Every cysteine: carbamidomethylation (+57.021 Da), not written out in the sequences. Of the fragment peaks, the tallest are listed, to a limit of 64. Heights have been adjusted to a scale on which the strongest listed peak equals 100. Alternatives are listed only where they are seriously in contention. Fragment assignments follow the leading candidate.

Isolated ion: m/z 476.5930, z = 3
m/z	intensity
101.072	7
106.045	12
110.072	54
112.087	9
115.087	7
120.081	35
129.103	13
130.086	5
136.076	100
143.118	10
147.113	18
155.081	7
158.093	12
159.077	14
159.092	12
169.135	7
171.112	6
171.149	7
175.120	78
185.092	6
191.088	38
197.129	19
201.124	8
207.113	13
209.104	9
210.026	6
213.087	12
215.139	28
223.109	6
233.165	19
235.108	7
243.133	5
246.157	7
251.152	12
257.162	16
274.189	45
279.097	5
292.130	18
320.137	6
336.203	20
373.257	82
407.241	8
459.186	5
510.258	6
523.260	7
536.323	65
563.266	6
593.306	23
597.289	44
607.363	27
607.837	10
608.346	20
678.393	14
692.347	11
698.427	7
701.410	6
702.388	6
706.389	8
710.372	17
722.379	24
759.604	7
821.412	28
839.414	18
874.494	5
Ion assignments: imm H = 110.072; imm R-NH3 = 112.087; imm Y = 136.076; internal GL-CO = 143.118; y1-NH3 = 158.093; internal GL = 171.112; a2 = 171.149; y1 = 175.120; internal AY-CO = 207.113; internal HA = 209.104; internal AY = 235.108; y2-NH3 = 257.162; y2 = 274.189; b3 = 336.203; y3 = 373.257; b4 = 407.241; y4 = 536.323; b6 = 593.306; y5 = 607.363; a7 = 678.393; b7 = 706.389; y6 = 722.379; b8 = 821.412
Interpretation: VVHAEGLDAYVVR, probability 99%
Mods: none | Chemical formula: C64H102N18O19 | Theoretical neutral mass: 1426.7569 Da | Share of listed intensity explained: 57% | Backbone bonds with an ion: 9 of 12 | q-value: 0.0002 | Organism: Streptomyces rimosus | Order not fixed by the main ion series: V1-H3, E5-G6

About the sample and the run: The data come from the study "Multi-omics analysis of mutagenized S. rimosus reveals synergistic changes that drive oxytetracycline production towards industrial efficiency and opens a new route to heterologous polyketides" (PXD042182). Species sampled: Streptomyces rimosus subsp. rimosus. Experimental condition: material: cells. Peptides were generated by digestion with trypsin. The instrument used was Q Exactive HF. These are deconvoluted peaks, so an ion of higher charge, the precursor included, can appear at its 1+ m/z.